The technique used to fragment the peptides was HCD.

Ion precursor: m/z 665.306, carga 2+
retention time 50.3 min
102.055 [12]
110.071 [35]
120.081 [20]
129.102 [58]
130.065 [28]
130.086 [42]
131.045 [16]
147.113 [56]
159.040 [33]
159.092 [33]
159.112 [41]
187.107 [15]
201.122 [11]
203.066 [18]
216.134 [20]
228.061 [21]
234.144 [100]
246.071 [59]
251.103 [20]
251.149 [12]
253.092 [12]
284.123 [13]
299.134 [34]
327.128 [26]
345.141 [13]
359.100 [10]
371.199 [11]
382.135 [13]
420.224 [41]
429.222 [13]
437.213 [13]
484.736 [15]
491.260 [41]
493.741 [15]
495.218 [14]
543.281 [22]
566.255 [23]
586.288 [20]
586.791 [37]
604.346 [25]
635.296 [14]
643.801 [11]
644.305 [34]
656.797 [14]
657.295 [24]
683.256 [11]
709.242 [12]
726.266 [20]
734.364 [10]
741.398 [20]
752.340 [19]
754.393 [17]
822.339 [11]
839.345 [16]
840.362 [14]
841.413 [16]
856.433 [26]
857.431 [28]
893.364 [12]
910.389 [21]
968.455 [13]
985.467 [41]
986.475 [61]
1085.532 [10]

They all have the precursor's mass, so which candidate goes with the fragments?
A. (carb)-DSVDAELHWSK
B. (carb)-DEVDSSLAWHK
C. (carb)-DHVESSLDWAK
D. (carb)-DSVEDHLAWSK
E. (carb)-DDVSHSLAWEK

Candidate D: (carb)-DSVEDHLAWSK. Matches among the b and y ions: 9 for A, 5 for B, 3 for C, 16 for D and 3 for E.

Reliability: almost certain
Fragment assignments:
102.055 → E immonium
110.071 → H immonium
129.102 → y1-H2O
130.086 → y1-NH3
131.045 → a1
147.113 → y1
159.040 → b1
159.092 → W immonium
159.112 → internal SV-CO
187.107 → internal SV
216.134 → y2-H2O
228.061 → b2-H2O
234.144 → y2
246.071 → b2
251.149 → internal HL
253.092 → internal DH
327.128 → b3-H2O
345.141 → b3
371.199 → y6 2+
382.135 → internal EDH
420.224 → y3
437.213 → internal DHLA
491.260 → y4
495.218 → internal EDHL
586.288 → y10 2+
604.346 → y5
656.797 → parent-NH3 2+
726.266 → b6
741.398 → y6
839.345 → b7
856.433 → y7
857.431 → y7 isotope
910.389 → b8
968.455 → y8-NH3
985.467 → y8